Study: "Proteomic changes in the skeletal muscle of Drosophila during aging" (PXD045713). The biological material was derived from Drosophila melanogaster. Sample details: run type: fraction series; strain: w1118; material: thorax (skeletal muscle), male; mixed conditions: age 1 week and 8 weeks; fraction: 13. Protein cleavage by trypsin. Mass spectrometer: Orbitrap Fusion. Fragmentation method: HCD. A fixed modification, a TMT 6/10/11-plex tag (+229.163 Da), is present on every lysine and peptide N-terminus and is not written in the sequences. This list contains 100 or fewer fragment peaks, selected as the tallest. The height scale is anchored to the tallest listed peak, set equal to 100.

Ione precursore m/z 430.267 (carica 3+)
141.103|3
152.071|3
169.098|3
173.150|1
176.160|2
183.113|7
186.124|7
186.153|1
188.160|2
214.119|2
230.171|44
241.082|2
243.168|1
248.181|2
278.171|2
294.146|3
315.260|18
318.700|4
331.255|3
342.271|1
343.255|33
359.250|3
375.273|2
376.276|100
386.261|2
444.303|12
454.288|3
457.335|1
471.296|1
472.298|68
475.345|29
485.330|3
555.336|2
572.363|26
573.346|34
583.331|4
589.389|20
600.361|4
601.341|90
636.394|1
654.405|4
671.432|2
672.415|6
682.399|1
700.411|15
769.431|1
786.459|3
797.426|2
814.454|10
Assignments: y(1)+ +K 376.276, y(2)+ +V 475.345, y(3)+ +N 589.389, b(1)+ +I 343.255, b(2)+ +E 472.298, b(3)+ +E 601.341, b(4)+ +V 700.411, b(5)+ +N 814.454, y(1)-NH3+ 359.250, y(2)-H2O+ 457.335, y(3)-NH3+ 572.363, y(4)-NH3+ 671.432, b(2)-H2O+ 454.288, b(3)-H2O+ 583.331, b(4)-H2O+ 682.399, b(5)-NH3+ 797.426, a(1)+ 315.260, a(2)+ 444.303, a(3)+ 573.346, a(4)+ 672.415, a(5)+ 786.459, internal-VN-CO 186.124, internal-VN 214.119, intact tag 230.171
Plausible peptides:
- IEEVNVK: 99%
Modified residues: only the fixed ones; Molecular formula: C52[13C]8H103N11[15N]2O17; Share of listed intensity explained: 90%; Bond coverage: 6 of 6; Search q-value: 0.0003; Species: Drosophila melanogaster; Measured neutral mass: 1287.779 Da; Order not fixed by the main ion series: none